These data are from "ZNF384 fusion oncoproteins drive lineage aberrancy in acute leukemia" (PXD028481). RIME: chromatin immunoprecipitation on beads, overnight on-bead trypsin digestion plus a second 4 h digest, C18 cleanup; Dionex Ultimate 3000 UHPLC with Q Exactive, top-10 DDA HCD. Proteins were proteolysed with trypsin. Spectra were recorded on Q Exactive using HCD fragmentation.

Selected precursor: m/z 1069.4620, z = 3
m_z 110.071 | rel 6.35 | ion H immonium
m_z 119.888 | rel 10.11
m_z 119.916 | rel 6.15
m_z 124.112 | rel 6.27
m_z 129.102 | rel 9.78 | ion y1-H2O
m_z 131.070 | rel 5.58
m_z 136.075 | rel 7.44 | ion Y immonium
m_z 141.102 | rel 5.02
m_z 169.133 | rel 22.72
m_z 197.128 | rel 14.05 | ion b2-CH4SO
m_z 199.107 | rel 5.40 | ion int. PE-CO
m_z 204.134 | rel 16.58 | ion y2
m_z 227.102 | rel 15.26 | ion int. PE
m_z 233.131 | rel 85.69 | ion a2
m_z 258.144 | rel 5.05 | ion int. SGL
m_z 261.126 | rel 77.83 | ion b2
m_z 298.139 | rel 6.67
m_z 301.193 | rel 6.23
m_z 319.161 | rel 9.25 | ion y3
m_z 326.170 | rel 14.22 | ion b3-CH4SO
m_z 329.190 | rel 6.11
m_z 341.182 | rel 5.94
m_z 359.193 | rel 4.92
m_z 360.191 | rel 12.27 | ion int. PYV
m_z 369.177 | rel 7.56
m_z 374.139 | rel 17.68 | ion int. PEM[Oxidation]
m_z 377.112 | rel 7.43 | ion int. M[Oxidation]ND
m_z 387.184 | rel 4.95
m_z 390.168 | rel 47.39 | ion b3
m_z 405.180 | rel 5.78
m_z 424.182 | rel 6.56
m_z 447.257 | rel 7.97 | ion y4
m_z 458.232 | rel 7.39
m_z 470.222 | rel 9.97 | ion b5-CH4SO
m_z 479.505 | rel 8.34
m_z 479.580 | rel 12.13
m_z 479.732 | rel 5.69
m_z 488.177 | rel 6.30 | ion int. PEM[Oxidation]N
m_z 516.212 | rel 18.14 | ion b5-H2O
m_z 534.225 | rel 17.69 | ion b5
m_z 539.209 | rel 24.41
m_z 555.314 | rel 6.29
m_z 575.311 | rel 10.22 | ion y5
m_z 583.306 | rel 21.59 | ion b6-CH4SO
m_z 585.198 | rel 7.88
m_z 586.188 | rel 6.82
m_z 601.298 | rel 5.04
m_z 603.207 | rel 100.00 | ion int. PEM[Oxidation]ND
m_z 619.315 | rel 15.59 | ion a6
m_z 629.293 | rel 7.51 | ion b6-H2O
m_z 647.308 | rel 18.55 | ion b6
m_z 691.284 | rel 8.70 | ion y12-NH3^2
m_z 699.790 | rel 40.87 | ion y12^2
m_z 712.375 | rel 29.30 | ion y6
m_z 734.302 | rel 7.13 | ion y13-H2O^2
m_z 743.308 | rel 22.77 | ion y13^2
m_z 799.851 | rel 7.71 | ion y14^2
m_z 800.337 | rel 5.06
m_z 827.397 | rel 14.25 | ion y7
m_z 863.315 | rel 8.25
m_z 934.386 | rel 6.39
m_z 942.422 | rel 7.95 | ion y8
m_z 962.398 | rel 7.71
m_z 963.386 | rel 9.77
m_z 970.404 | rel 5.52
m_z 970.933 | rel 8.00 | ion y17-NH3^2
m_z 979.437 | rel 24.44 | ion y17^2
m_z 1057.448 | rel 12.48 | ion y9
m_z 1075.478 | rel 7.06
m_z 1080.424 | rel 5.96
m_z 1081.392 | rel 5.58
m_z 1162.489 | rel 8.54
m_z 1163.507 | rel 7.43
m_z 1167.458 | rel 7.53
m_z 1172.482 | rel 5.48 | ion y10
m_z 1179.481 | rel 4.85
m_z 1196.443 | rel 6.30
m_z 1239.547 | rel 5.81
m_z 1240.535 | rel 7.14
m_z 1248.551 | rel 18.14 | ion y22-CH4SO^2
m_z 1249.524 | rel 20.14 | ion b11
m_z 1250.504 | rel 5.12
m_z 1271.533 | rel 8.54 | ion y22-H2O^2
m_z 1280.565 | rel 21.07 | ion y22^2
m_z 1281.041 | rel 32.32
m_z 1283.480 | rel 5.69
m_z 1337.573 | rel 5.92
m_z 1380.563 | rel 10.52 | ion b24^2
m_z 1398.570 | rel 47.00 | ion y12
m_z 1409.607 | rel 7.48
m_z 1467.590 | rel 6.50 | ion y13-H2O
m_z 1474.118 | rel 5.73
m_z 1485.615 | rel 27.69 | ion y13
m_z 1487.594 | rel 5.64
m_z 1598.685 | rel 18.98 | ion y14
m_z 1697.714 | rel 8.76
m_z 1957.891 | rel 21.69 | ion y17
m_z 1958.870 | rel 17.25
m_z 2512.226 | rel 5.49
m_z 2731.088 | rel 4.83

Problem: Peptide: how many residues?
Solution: 28 residues long.

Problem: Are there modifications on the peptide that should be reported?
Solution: Yes. Modification(s): oxidation on M1 and oxidation on M9.

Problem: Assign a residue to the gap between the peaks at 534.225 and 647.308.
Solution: The gap amounts to 113.083; the matching residue is leucine or isoleucine (L/I) at residue mass 113.084.

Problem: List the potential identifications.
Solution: M[Oxidation]LESGLPEM[Oxidation]NDPYVLSPEDDDDHQKDGK (99%)

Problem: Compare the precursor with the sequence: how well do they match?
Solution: Calc. m/z 1069.4641, error -1.9 ppm.